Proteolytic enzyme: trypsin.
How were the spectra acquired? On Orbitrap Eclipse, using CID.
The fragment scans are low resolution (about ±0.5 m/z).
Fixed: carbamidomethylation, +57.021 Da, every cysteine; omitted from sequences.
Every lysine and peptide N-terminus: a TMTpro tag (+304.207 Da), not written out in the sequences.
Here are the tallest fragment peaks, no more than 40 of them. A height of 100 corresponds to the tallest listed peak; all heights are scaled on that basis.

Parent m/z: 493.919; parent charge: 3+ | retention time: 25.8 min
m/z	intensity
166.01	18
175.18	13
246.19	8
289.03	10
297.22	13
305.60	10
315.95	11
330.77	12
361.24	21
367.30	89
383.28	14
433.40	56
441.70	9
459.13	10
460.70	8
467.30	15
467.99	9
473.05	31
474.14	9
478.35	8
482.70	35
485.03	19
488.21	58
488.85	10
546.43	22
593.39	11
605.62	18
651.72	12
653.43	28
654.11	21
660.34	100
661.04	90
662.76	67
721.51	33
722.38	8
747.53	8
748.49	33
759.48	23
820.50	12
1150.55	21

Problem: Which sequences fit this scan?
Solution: QCQVNYHAR (confidence 99%)

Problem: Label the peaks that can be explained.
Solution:
175.18  y1
246.19  y2
330.77  y5 2+
361.24  b3 2+
383.28  y3
433.40  b1
467.99  b5 2+
488.21  parent-H2O 3+
546.43  y4
593.39  b2
653.43  b8 2+
660.34  y5
721.51  b3
722.38  b3 M+1
759.48  y6
820.50  b4

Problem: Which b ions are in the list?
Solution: b1, b2, b3, b4, b5 and b8.

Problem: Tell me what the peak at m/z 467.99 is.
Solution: At m/z 467.99 the ion is b5 2+, which denotes the first 5 residues (QCQVN), charge 2+.